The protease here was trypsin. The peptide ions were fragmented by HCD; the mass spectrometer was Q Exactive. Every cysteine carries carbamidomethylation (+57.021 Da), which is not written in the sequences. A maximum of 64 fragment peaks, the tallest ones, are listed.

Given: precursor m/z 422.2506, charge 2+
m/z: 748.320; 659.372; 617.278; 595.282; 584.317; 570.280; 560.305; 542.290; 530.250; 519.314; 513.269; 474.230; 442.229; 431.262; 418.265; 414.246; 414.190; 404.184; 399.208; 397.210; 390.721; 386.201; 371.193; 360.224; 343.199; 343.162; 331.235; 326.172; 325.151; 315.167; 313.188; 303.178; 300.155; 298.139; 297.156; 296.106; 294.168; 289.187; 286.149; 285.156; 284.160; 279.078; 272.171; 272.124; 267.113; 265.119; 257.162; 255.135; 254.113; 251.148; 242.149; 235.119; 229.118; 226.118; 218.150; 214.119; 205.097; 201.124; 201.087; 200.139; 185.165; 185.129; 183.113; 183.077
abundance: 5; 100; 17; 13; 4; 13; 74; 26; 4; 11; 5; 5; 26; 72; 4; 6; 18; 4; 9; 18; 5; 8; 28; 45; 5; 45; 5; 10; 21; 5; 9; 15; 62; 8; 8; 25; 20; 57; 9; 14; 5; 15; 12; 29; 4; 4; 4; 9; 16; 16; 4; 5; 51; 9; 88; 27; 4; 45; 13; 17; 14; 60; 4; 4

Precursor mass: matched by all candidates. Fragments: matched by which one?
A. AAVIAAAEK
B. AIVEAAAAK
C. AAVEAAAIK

Answer: B (AIVEAAAAK). Matching b and y ions: 1 for A, 7 for B and 5 for C.

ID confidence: very strong, 99%
Assignments: int. EA-H2O (183.077), b2 (185.129), y2-H2O (200.139), int. EA (201.087), y2-NH3 (201.124), int. AAA (214.119), y2 (218.150), int. VE (229.118), int. EAA-H2O (254.113), int. EAA (272.124), int. AAAA (285.156), y3 (289.187), int. VEA (300.155), int. EAAA (343.162), y4-NH3 (343.199), y4 (360.224), int. VEAA (371.193), y5 (431.262), y6-H2O (542.290), y6 (560.305), y7 (659.372)
Further peaks fit a co-eluting peptide: AINSQMSMSHR, charge 3, m/z 421.20; its peaks: b4 (386.201), y3 (399.208), y4 (530.250), y5 (617.278), y6 (748.320)